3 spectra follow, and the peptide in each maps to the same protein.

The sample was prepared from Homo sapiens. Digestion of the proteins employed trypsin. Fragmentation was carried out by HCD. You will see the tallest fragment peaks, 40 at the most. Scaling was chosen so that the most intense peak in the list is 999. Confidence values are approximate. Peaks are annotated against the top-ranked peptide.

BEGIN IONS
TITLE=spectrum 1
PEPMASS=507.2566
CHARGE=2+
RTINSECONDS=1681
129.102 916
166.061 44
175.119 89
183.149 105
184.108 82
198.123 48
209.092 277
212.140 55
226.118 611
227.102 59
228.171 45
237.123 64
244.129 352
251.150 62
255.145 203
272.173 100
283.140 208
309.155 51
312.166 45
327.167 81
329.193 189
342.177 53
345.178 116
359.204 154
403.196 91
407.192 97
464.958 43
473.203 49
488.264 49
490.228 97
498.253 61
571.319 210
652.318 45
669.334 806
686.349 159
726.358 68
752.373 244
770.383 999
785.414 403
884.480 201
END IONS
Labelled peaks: 175.119 = y1 +R, 272.173 = y2 +P, 359.204 = y3 +S, 669.334 = y5 +YF, 770.383 = y6 +T, 244.129 = b2 +N[+0.9840]K, 345.178 = b3 +T, 255.145 = y2-NH3, 342.177 = y3-NH3, 488.264 = y4-H2O, 752.373 = y6-H2O, 226.118 = b2-H2O, 227.102 = b2-NH3, 327.167 = b3-H2O, 490.228 = b4-H2O, 498.253 = precursor-H2O²⁺
Candidate: N[+0.9840]KTYFSPR (0.99)

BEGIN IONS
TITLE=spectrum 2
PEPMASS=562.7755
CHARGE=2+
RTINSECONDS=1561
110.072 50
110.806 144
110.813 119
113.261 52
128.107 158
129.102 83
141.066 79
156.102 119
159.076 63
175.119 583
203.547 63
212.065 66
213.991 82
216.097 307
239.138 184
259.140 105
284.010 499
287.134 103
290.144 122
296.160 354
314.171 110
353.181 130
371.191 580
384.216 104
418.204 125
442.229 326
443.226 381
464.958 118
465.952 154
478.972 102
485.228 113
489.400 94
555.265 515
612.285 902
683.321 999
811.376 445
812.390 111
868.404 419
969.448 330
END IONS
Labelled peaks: 175.119 = y1 +R, 290.144 = y2 +D, 418.204 = y3 +Q, 555.265 = y4 +H, 612.285 = y5 +G, 683.321 = y6 +A, 811.376 = y8 +GA, 868.404 = y9 +G, 969.448 = y10 +T, 485.228 = y10²⁺, 156.102 = b1 +[+42.0106]-L, 314.171 = b3 +TG, 371.191 = b4 +G, 442.229 = b5 +A, 239.138 = b2-H2O, 296.160 = b3-H2O, 353.181 = b4-H2O, 128.107 = a1, 141.066 = int(TG-H2O), 159.076 = int(TG), 216.097 = int(TGG), 287.134 = int(TGGA), 110.072 = Imm-H
Candidate: [+42.0106]-LTGGAAGHQDR (0.99)

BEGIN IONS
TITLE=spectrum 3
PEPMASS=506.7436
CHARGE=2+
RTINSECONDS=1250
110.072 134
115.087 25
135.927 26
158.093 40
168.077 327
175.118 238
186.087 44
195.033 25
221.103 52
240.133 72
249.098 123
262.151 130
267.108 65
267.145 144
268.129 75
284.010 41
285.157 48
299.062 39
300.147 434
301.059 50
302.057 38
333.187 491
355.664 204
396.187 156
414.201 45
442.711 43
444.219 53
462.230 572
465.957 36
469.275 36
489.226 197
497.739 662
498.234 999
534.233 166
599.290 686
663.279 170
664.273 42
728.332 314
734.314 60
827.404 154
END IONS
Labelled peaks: 175.118 = y1 +R, 262.151 = y2 +S, 333.187 = y3 +A, 462.230 = y4 +E, 599.290 = y5 +H, 300.147 = y5²⁺, 728.332 = y6 +E, 827.404 = y7 +V, 442.711 = y8²⁺ +G, 186.087 = b2 +QG, 285.157 = b3 +V, 414.201 = b4 +E, 444.219 = y4-H2O, 355.664 = y6-H2O²⁺, 168.077 = b2-H2O, 267.145 = b3-H2O, 268.129 = b3-NH3, 396.187 = b4-H2O, 534.233 = b5-NH3, 663.279 = b6-NH3, 734.314 = b7-NH3, 158.093 = a2, 497.739 = precursor-H2O²⁺, 498.234 = precursor-NH3²⁺, 249.098 = int(EH-H2O), 267.108 = int(EH), 110.072 = Imm-H
Candidate: QGVEHEASR (0.99)

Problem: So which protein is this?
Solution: Ly6/PLAUR domain-containing protein 3 (LYPD3, O95274).

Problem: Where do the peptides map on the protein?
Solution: NKTYFSPR (227-234), QGVEHEASR (282-290), LTGGAAGHQDR (296-306).

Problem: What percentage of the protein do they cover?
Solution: Of the 346 residues in the protein, the peptides cover 28, or 8%.